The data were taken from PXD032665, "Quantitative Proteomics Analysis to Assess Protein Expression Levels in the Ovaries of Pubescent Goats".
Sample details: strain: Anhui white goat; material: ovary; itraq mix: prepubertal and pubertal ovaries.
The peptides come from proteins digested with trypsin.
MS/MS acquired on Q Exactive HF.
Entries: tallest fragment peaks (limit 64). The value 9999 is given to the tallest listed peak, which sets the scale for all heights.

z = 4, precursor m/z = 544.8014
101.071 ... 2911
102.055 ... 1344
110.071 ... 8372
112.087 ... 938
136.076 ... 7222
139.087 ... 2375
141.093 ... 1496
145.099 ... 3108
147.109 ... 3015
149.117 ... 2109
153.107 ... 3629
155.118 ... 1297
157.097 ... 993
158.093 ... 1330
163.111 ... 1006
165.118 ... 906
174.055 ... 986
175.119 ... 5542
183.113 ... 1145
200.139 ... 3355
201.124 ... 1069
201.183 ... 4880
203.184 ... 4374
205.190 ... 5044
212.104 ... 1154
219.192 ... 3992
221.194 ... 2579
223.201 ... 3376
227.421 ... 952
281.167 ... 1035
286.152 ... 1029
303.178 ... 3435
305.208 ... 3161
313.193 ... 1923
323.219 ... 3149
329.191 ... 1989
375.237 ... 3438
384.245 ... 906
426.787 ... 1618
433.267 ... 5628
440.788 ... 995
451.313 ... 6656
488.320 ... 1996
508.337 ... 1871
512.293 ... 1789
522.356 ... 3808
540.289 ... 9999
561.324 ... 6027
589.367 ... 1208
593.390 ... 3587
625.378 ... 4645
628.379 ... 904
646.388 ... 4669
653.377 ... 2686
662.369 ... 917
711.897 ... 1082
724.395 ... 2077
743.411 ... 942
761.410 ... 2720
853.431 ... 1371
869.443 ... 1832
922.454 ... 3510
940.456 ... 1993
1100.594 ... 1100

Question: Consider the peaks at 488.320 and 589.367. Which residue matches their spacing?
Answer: Gap of 101.047 observed, consistent with residue mass 101.048 for threonine (T).

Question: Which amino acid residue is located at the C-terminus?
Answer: R = arginine.

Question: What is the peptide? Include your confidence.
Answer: TARPNITDNK[iTRAQ8plex]DGTITVR
Posterior probability: 99%

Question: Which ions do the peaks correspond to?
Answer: 540.289 -> b5, 175.119 -> y1, 646.388 -> y6, 625.378 -> a6, 375.237 -> y3, 145.099 -> a2, 761.410 -> y7, 653.377 -> b6, 488.320 -> y4, 329.191 -> b3, 869.443 -> b8, 512.293 -> a5, 158.093 -> y1-NH3, 589.367 -> y5, 711.897 -> y10++, 743.411 -> y7-H2O, 112.087 -> imm R-NH3, 628.379 -> y6-H2O

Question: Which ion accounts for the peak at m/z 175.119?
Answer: m/z 175.119, ion y1, the last residue (R), charge 1+.

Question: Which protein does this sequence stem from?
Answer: Filamin C (FLNC, A0A452FH25), residues 1804 to 1820.

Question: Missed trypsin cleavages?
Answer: The peptide has 1, after K10.